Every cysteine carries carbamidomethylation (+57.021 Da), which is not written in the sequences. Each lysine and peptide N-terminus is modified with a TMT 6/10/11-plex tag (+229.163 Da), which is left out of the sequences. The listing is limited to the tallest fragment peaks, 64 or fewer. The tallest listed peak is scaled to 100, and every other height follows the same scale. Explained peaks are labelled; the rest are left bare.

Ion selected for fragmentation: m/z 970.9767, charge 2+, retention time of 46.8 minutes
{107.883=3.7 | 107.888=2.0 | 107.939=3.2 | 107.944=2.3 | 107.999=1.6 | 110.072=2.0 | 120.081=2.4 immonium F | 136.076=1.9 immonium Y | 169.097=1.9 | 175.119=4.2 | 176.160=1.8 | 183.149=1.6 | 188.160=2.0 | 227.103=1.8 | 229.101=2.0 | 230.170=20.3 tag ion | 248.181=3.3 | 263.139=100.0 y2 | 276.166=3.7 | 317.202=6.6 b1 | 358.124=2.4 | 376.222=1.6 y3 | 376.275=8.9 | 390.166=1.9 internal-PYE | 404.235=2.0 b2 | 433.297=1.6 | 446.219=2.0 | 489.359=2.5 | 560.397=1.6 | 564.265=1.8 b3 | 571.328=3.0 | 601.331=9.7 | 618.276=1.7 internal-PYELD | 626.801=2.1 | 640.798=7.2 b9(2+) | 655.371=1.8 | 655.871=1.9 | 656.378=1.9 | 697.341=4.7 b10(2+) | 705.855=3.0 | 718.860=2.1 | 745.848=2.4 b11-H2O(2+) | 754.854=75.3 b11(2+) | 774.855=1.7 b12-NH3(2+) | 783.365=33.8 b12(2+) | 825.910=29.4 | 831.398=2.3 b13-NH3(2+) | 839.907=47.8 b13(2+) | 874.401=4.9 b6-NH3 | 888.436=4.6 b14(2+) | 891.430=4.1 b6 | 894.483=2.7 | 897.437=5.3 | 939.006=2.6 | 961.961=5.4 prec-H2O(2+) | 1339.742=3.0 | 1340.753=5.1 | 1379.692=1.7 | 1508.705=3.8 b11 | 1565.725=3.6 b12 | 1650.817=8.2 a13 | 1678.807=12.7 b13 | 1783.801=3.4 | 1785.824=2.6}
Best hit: SSCGNRPYELDGLPF (99%)
PTMs: only the fixed ones | Molecular formula: C82[13C]4H130N21[15N]O27S | Bonds covered: 10 of 14 | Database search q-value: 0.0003 | Observed mass: 1939.939 Da | Cleavage: one end was not made by the enzyme | Order not shown by the fragments: G4-R6, P7-E9

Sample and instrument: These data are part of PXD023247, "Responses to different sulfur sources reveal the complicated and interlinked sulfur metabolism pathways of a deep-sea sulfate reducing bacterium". This sample is of Oceanidesulfovibrio marinus origin. Conditions of this sample: run type: fraction series; strain: CS1; material: cells. Digestion protease: trypsin. How were the spectra acquired? On Q Exactive Plus, using HCD.